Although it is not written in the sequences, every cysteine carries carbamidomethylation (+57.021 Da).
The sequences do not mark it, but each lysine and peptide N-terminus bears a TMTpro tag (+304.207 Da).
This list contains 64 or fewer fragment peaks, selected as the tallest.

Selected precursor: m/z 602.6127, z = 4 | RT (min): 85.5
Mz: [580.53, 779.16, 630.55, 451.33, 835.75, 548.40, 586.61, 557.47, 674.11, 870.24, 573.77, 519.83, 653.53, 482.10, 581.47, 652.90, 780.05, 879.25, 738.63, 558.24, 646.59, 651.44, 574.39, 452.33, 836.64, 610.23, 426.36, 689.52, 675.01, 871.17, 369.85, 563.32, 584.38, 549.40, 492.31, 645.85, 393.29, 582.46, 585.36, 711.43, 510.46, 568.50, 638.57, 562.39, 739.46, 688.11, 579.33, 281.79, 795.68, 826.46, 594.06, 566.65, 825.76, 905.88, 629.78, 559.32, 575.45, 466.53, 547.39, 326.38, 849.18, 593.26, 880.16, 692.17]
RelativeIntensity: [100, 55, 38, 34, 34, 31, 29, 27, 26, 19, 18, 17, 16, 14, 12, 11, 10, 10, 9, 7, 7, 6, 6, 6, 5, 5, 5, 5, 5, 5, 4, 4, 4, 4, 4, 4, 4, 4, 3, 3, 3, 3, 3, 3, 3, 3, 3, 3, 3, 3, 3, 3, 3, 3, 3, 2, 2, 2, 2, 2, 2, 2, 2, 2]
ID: IHFPLVTYAPIISAEK (0.90)
Modified residues: only the fixed ones
Molecular formula: C103[13C]14H185N21[15N]4O28
Precursor mass error: +1.9 ppm
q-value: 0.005
From protein: Tubulin alpha-8 chain (TUBA8, Q9NY65)
Residues: 265-280
Precursor neutral mass: 2406.422 Da
Order not shown by the fragments: I1-A9, P10-I11
Annotated peaks: y1 451.33, y2 580.53, y3 651.44, y4 738.63, b9²⁺ 674.11, b11²⁺ 779.16, b12²⁺ 835.75, b13²⁺ 879.25, b13-H2O²⁺ 870.24, y1 iso1 452.33, y2 iso1 581.47, y4 iso1 739.46

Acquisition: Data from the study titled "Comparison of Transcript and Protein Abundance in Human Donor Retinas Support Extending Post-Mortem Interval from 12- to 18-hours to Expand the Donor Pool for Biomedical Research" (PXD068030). Sample source (organism): Homo sapiens. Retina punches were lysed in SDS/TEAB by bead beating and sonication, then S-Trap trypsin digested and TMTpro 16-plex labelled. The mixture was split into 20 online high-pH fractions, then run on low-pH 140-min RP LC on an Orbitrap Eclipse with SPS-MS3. Recorded for this sample: material: retina (macular punch inferior to fovea); mixed in multiplex: post-mortem interval 12 h and 18 h, 7 donors; fraction: high pH fraction 40% acetonitrile. Enzymatic digestion was performed using trypsin. Spectra were acquired by CID fragmentation; the instrument was Orbitrap Eclipse. Expect fragment mass errors of up to 0.5 m/z.